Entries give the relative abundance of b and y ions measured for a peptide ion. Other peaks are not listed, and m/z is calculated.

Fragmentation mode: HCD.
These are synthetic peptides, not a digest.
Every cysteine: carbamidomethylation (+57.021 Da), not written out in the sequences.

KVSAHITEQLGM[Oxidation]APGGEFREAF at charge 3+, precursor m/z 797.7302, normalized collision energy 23
166.09, 59 (y1)
237.12, 20 (y2)
315.20, 6 (b3)
386.24, 9 (b4)
497.77, 96 (b9²⁺)
505.24, 478 (y9²⁺)
522.27, 19 (y4)
523.30, 28 (b5)
540.76, 107 (y10²⁺)
554.31, 115 (b10²⁺)
582.82, 133 (b11²⁺)
614.28, 21 (y11²⁺)
636.38, 69 (b6)
642.79, 29 (y12²⁺)
656.34, 368 (b12²⁺)
669.34, 63 (y5)
691.86, 660 (b13²⁺)
699.33, 39 (y13²⁺)
737.43, 20 (b7)
740.38, 18 (b14²⁺)
763.36, 24 (y14²⁺)
768.90, 28 (b15²⁺)
797.41, 999 (b16²⁺)
855.40, 39 (y7)
861.93, 28 (b17²⁺)
866.47, 32 (b8)
878.40, 23 (y16²⁺)
912.42, 71 (y8)
935.46, 14 (b18²⁺)
994.53, 56 (b9)
1009.47, 690 (y9)
1013.51, 11 (b19²⁺)
1078.03, 24 (b20²⁺)
1080.51, 112 (y10)
1082.51, 33 (y20²⁺)
1107.62, 59 (b10)
1113.55, 21 (b21²⁺)
1132.04, 20 (y21²⁺)
1164.64, 33 (b11)
1227.55, 17 (y11)
1284.57, 45 (y12)
1311.67, 20 (b12)
1382.71, 41 (b13)

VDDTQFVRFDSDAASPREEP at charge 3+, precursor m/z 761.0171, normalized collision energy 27
116.07, 230 (y1)
215.10, 416 (b2)
314.16, 76 (y5²⁺)
330.13, 248 (b3)
357.67, 51 (y6²⁺)
393.19, 24 (y7²⁺)
431.18, 209 (b4)
481.24, 75 (b8²⁺)
530.26, 23 (y4)
559.24, 135 (b5)
612.29, 59 (b10²⁺)
627.31, 568 (y5)
655.80, 34 (b11²⁺)
706.30, 113 (b6)
713.32, 212 (b12²⁺)
714.34, 698 (y6)
738.84, 596 (y13²⁺)
748.84, 136 (b13²⁺)
784.35, 96 (b14²⁺)
785.38, 673 (y7)
788.37, 500 (y14²⁺)
805.37, 102 (b7)
827.87, 37 (b15²⁺)
856.42, 343 (y8)
861.91, 999 (y15²⁺)
925.94, 619 (y16²⁺)
961.47, 81 (b8)
971.44, 156 (y9)
976.46, 521 (y17²⁺)
1018.97, 31 (b18²⁺)
1033.97, 910 (y18²⁺)
1058.47, 192 (y10)
1083.49, 348 (b19²⁺)
1091.49, 673 (y19²⁺)
1173.50, 45 (y11)
1223.57, 77 (b10)
1310.60, 23 (b11)
1320.57, 24 (y12)
1425.63, 48 (b12)
1496.67, 26 (b13)

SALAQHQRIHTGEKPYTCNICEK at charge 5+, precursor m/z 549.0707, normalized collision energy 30
147.11, 105 (y1)
159.08, 325 (b2)
272.16, 43 (b3)
436.19, 140 (y3)
471.26, 25 (b5)
549.27, 999 (y4)
571.81, 31 (b10²⁺)
592.76, 65 (y9²⁺)
617.29, 58 (y15³⁺)
663.31, 44 (y5)
712.01, 83 (y17³⁺)
757.70, 107 (y18³⁺)
800.36, 90 (y13²⁺)
800.38, 90 (y19³⁺)
823.34, 55 (y6)
824.06, 44 (y20³⁺)
924.39, 38 (y7)
1184.51, 32 (y9)

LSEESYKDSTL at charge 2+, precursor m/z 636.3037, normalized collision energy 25
132.10, 389 (y1)
201.12, 523 (b2)
233.15, 316 (y2)
330.17, 132 (b3)
459.21, 249 (b4)
536.25, 220 (y9²⁺)
546.24, 88 (b5)
563.30, 420 (y5)
570.76, 222 (b10²⁺)
579.76, 153 (y10²⁺)
709.30, 155 (b6)
726.37, 482 (y6)
813.40, 999 (y7)
942.44, 788 (y8)
952.43, 96 (b8)
1039.46, 323 (b9)
1071.48, 788 (y9)
1140.51, 419 (b10)
1158.52, 688 (y10)

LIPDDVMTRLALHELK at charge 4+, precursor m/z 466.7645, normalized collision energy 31
147.11, 294 (y1)
227.18, 262 (b2)
260.20, 326 (y2)
389.24, 111 (y3)
526.30, 166 (y4)
540.83, 136 (y9²⁺)
546.63, 797 (y14³⁺)
606.35, 337 (y10²⁺)
639.38, 39 (y5)
655.88, 299 (y11²⁺)
713.40, 515 (y12²⁺)
770.91, 999 (y13²⁺)

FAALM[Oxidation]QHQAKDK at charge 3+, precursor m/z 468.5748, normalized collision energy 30
147.11, 143 (y1)
219.11, 421 (b2)
262.14, 218 (y2)
290.15, 75 (b3)
363.70, 26 (y6²⁺)
390.23, 80 (y3)
427.73, 20 (y7²⁺)
461.27, 92 (y4)
501.25, 269 (y8²⁺)
557.79, 304 (y9²⁺)
589.33, 99 (y5)
593.31, 999 (y10²⁺)
628.82, 683 (y11²⁺)
726.39, 156 (y6)
854.45, 93 (y7)
1001.48, 56 (y8)
1114.57, 7 (y9)

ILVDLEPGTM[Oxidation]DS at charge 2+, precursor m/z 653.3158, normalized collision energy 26
106.05, 17 (y1)
221.08, 65 (y2)
227.18, 209 (b2)
326.24, 42 (b3)
368.11, 72 (y3)
441.27, 118 (b4)
469.16, 22 (y4)
526.18, 18 (y5)
554.35, 54 (b5)
623.23, 999 (y6)
683.40, 144 (b6)
752.28, 57 (y7)
837.47, 10 (b8)
938.52, 21 (b9)
1079.46, 13 (y10)
1085.55, 19 (b10)

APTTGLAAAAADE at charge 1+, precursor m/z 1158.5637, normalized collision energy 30
169.10, 76 (b2)
263.09, 53 (y2)
270.14, 62 (b3)
334.12, 34 (y3)
371.19, 68 (b4)
405.16, 49 (y4)
428.21, 168 (b5)
476.20, 67 (y5)
541.30, 852 (b6)
547.24, 61 (y6)
612.34, 999 (b7)
618.27, 49 (y7)
683.37, 977 (b8)
731.36, 24 (y8)
754.41, 727 (b9)
788.38, 24 (y9)
825.45, 437 (b10)
896.48, 106 (b11)
1011.51, 102 (b12)
1087.53, 30 (y12)

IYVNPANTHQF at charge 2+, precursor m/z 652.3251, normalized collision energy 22
166.09, 53 (y1)
277.15, 827 (b2)
294.14, 52 (y2)
376.22, 256 (b3)
407.70, 128 (y7²⁺)
431.20, 51 (y3)
464.72, 103 (y8²⁺)
490.27, 255 (b4)
505.76, 22 (b9²⁺)
514.25, 144 (y9²⁺)
532.25, 58 (y4)
569.79, 138 (b10²⁺)
595.78, 84 (y10²⁺)
646.29, 83 (y5)
658.36, 16 (b6)
717.33, 59 (y6)
772.40, 15 (b7)
814.38, 999 (y7)
873.45, 15 (b8)
928.43, 645 (y8)
1010.51, 55 (b9)
1027.50, 595 (y9)
1190.56, 51 (y10)